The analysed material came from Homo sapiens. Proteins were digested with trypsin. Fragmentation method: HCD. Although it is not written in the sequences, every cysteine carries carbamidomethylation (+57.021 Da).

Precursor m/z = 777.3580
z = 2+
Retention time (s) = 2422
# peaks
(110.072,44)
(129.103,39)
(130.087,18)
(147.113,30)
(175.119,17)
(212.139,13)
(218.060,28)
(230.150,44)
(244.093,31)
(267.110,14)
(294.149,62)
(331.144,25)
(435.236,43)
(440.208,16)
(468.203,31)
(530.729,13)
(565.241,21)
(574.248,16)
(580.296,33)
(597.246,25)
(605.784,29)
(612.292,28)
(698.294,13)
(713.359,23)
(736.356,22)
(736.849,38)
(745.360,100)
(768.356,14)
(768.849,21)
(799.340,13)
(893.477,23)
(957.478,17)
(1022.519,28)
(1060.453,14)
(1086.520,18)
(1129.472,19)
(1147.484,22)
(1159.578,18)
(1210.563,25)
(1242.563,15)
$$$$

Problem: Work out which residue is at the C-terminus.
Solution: K (lysine).

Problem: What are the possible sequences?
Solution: CGIHETTFNSIM(ox)K
Conf.: near certain, 99%
Other candidates: none found

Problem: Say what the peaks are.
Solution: {"imm(H)": 110.07, "y1-H2O": 129.10, "y1-NH3": 130.09, "y1": 147.11, "b2": 218.06, "y2-CH4SO": 230.15, "HE internal": 267.11, "y2": 294.15, "b3": 331.14, "a4": 440.21, "b4": 468.20, "b9++": 530.73, "b10-H2O++": 565.24, "b10++": 574.25, "y10-CH4SO++": 580.30, "b5": 597.25, "y10++": 612.29, "b6": 698.29, "prec-CH4SO++": 745.36, "prec-H2O++": 768.36, "prec-NH3++": 768.85, "b7": 799.34, "y8-CH4SO": 893.48, "y8": 957.48, "y9-CH4SO": 1022.52, "b9": 1060.45, "y9": 1086.52, "b10-H2O": 1129.47, "b10": 1147.48, "y10-CH4SO": 1159.58, "b11-H2O": 1242.56}

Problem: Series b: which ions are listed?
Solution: b2, b3, b4, b5, b6, b7, b9 and b10.

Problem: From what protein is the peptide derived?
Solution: Actin, cytoplasmic 2 (ACTG1, P63261), residues 272 to 284 (not unique: other genes encoding it, 5).

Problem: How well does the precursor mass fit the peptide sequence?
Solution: m/z (calc) = 777.3580; error = 0.0 ppm.